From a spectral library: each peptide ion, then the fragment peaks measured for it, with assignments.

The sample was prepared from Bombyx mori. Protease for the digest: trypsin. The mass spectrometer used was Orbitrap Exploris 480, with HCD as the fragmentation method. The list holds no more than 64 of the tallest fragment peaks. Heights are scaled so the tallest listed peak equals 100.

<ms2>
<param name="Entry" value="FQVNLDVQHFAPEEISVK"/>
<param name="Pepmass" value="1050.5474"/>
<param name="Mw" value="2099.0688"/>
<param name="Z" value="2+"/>
<productMz>1826.964 1769.893 1727.889 1656.804 1613.854 1510.626 1500.768 1499.765 1384.736 1379.602 1301.655 1300.661 1299.664 1285.673 1284.659 1282.612 1281.643 1278.671 1268.647 1267.634 1230.634 1229.617 1171.607 1170.619 1165.436 1157.616 1156.612 1082.540 1052.514 1042.536 1034.482 1025.525 1020.554 1019.546 987.502 926.464 913.981 872.483 864.449 806.924 806.402 801.440 718.365 686.389 575.351 490.245 469.234 446.300 443.222 442.235 375.205 356.147 333.216 279.135 276.136 259.110 246.183 228.137 227.103 215.141 187.145 175.120 165.104 159.093</productMz>
<I>13 9 17 11 7 10 17 16 11 8 28 19 7 14 10 7 9 7 12 7 15 12 7 18 9 25 14 11 100 10 14 10 20 16 14 12 14 21 16 9 7 35 9 15 7 7 8 13 7 9 17 18 31 8 90 14 15 12 7 7 13 17 32 11</I>
<annotation>"" "" "" "" "" "" "" "" "" "" "" "" "b11+" "y11+ iso1" "y11+" "b11-NH3+" "b11-H2O+" "" "" "y11-NH3+" "" "" "" "" "" "" "y10+" "" "" "" "" "" "y9+ iso1" "y9+" "" "" "" "y8+" "" "" "" "y7+" "" "y6-H2O+" "y5+" "" "internal-PEEI" "y4+" "" "internal-VNLD" "b3+" "internal-PEE" "y3+" "" "b2+" "b2-NH3+" "y2+" "" "" "" "" "" "" ""</annotation>
</ms2>
Estimated probability: 99%